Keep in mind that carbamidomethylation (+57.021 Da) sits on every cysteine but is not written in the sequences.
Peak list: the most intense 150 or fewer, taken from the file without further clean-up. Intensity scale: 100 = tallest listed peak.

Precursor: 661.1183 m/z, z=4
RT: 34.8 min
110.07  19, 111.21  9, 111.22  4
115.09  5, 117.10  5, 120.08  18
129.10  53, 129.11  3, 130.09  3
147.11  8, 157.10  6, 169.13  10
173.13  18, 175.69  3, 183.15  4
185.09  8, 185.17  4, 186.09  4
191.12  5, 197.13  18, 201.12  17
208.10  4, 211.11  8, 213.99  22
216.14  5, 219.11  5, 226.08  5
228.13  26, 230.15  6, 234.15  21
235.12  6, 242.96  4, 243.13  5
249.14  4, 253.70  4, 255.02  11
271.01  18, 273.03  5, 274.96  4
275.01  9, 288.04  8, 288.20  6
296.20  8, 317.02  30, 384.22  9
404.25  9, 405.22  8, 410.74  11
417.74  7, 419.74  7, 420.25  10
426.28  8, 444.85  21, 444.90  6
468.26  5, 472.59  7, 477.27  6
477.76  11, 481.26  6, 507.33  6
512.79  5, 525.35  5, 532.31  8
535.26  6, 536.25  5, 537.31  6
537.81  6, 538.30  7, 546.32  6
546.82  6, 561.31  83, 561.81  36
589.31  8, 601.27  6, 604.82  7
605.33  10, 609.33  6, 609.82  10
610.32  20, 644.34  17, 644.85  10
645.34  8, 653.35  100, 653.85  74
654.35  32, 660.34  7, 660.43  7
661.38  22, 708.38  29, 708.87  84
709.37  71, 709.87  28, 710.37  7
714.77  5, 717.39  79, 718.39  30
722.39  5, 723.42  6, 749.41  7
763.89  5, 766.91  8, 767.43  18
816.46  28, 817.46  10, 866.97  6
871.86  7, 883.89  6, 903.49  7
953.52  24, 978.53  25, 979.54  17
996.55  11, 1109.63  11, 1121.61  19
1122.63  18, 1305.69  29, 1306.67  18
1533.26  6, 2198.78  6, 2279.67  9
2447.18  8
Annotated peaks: 147.11 = y1 | 234.15 = y2 | 404.25 = y4 | 532.31 = y5 | 717.39 = y7 | 816.46 = y8 | 953.52 = y9 | 477.27 = y9^2+ | 512.79 = y10^2+ | 1121.61 = y11 | 561.31 = y11^2+ | 604.82 = y12^2+ | 1305.69 = y13 | 653.35 = y13^2+ | 766.91 = y15^2+ | 866.97 = y17^2+ | 230.15 = b2 | 426.28 = b4 | 525.35 = b5 | 384.22 = b7^2+ | 419.74 = b8^2+ | 996.55 = b10 | 1109.63 = b11 | 609.33 = b18^3+ | 129.10 = y1-H2O | 130.09 = y1-NH3 | 216.14 = y2-H2O | 468.26 = y9-H2O^2+ | 644.34 = y13-H2O^2+ | 708.38 = y14-H2O^2+ | 708.87 = y14-NH3^2+ | 507.33 = b5-H2O | 410.74 = b8-H2O^2+ | 978.53 = b10-H2O | 546.32 = b11-H2O^2+ | 157.10 = VG internal | 169.13 = PV-CO internal | 173.13 = SI-CO internal | 185.09 = PS internal | 186.09 = NA internal | 197.13 = PV internal | 201.12 = SI internal | 228.13 = VQ internal | 296.20 = PVV internal | 405.22 = PAHV internal | 538.30 = PVVQN internal | 589.31 = PSPAHV internal | 110.07 = H immonium | 546.82 = b11-H2O^2+ isotope | 561.81 = y11^2+ isotope | 644.85 = y13-H2O^2+ isotope | 653.85 = y13^2+ isotope | 654.35 = y13^2+ 2nd isotope | 709.37 = y14-NH3^2+ isotope | 709.87 = y14-NH3^2+ 2nd isotope | 710.37 = y14-NH3^2+ 3rd isotope | 718.39 = y7 isotope | 817.46 = y8 isotope | 979.54 = b10-H2O isotope
Candidate: KTPVVQNAASIVQPSPAHVGQQGLSK
Confidence in the match: high, 99%
Modified residues: none
Theoretical neutral mass: 2640.4347 Da
Cleavages seen: 19 of 25
From protein: Transcriptional repressor p66-beta (GATAD2B, Q8WXI9)
Protein's organism: Homo sapiens
Observed mass: 2640.444 Da

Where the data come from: The sample material stems from Homo sapiens. Which fragmentation method? HCD.